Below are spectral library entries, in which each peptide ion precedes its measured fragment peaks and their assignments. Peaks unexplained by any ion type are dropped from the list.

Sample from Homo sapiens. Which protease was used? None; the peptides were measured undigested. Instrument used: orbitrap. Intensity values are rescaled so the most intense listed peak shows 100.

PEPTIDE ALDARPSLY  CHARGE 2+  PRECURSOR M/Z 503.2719
m/z 70.066 (I 8) imm P
m/z 86.097 (I 56) imm L/I
m/z 136.076 (I 13) imm Y
m/z 157.134 (I 68) a(2)
m/z 173.128 (I 5) internal SL-CO
m/z 182.081 (I 20) y(1)
m/z 185.129 (I 17) b(2)
m/z 201.123 (I 4) internal SL
m/z 300.156 (I 3) b(3)
m/z 343.172 (I 4) internal DAR
m/z 479.248 (I 4) y(4)
m/z 527.293 (I 6) b(5)
m/z 635.351 (I 3) y(5)
m/z 706.388 (I 29) y(6)
m/z 711.375 (I 6) b(7)
m/z 796.468 (I 10) a(8)
m/z 821.415 (I 100) y(7)
m/z 824.462 (I 16) b(8)
ID confidence: 99%

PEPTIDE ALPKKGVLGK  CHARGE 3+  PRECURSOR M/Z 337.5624
m/z 129.103 (I 100) y(1)-H2O
m/z 130.087 (I 25) y(1)-NH3
m/z 147.113 (I 21) y(1)
m/z 157.134 (I 51) a(2)
m/z 186.124 (I 7) y(2)-H2O
m/z 204.135 (I 17) y(2)
m/z 276.189 (I 4) y(8)+++
m/z 317.219 (I 10) y(3)
m/z 398.278 (I 4) y(4)-H2O
m/z 473.309 (I 16) y(5)
m/z 601.405 (I 35) y(6)
m/z 729.501 (I 25) y(7)
m/z 826.554 (I 23) y(8)
ID confidence: 99%

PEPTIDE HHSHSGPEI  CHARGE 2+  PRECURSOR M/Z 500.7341
m/z 70.066 (I 26) imm P
m/z 86.097 (I 22) imm L/I
m/z 110.072 (I 71) imm H
m/z 127.086 (I 3) internal GP-CO
m/z 132.102 (I 8) y(1)
m/z 155.081 (I 6) internal GP
m/z 199.107 (I 5) internal PE-CO
m/z 225.098 (I 6) internal HS
m/z 227.102 (I 18) internal PE
m/z 243.133 (I 6) y(2)-H2O
m/z 247.129 (I 4) a(2)
m/z 275.125 (I 32) b(2)
m/z 284.124 (I 9) internal GPE
m/z 322.138 (I 15) b(6)++
m/z 340.186 (I 6) y(3)-H2O
m/z 358.196 (I 26) y(3)
m/z 361.659 (I 4) b(7)-H2O++
m/z 362.156 (I 5) b(3)
m/z 415.217 (I 4) y(4)
m/z 568.237 (I 4) b(5)-H2O
m/z 586.247 (I 6) b(5)
m/z 625.259 (I 17) b(6)-H2O
m/z 639.309 (I 4) y(6)
m/z 643.270 (I 19) b(6)
m/z 726.343 (I 16) y(7)
m/z 740.321 (I 18) b(7)
m/z 841.368 (I 39) a(8)
m/z 851.352 (I 16) b(8)-H2O
m/z 863.398 (I 32) y(8)
m/z 869.365 (I 100) b(8)
ID confidence: 99%